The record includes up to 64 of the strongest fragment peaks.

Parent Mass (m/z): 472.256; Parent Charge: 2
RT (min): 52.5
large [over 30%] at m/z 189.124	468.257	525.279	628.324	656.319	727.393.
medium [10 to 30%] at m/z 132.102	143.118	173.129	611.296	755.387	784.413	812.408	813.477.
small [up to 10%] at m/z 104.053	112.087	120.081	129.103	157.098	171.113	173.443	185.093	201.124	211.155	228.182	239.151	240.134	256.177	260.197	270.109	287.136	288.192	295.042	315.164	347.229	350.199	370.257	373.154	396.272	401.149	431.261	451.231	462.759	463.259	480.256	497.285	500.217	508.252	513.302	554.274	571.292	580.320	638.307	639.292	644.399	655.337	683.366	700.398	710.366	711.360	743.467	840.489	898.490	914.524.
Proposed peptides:
  RVPDGMVGL [0.99]
Mods: none
Cleavages seen: 6 of 8
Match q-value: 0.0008
Protein match: Far upstream element-binding protein 2 (KHSRP, Q92945)
Protein's organism: Homo sapiens
Precursor neutral mass: 942.497 Da
Residues the ladder does not order: R1-V2, P3-D4
Fragment assignments:
132.102  y1
189.124  y2
288.192  y3
256.177  b2
468.257  b4
525.279  b5
656.319  b6
755.387  b7
812.408  b8
171.113  y2-H2O
239.151  b2-NH3
451.231  b4-NH3
508.252  b5-NH3
638.307  b6-H2O
639.292  b6-NH3
228.182  a2
497.285  a5
628.324  a6
727.393  a7
784.413  a8
129.103  internal VG-CO
157.098  internal VG
270.109  internal PDG
401.149  internal PDGM
500.217  internal PDGMV
104.053  immonium M
112.087  immonium R-NH3

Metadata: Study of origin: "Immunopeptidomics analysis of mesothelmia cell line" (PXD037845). Material from Homo sapiens was analysed. Protease: none. The peptides were measured on Orbitrap Fusion.